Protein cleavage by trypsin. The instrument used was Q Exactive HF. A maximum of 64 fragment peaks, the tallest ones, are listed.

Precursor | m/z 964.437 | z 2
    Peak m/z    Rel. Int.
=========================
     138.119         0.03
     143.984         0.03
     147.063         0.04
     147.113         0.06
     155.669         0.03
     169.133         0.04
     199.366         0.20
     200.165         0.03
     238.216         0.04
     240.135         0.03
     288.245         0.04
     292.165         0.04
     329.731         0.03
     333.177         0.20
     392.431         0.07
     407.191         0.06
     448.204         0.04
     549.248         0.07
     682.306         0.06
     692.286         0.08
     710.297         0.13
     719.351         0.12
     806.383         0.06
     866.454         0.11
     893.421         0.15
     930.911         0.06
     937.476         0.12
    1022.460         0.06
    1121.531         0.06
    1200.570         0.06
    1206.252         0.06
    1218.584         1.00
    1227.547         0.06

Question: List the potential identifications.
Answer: KYDSSEPVESSGLTDGEK
Match confidence: very high

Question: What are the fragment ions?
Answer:
147.11 → y1
333.18 → y3
448.20 → y4
549.25 → y5
719.35 → y7
806.38 → y8
893.42 → y9
1022.46 → y10
1121.53 → y11
1218.58 → y12
292.17 → b2
407.19 → b3
710.30 → b6
1200.57 → y12-H2O
692.29 → b6-H2O
682.31 → a6

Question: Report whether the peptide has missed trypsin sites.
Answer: Cleavage did not occur after K1; the total is 1.

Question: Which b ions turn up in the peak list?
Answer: b2, b3 and b6.

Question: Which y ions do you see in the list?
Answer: y1, y3, y4, y5, y7, y8, y9, y10, y11 and y12.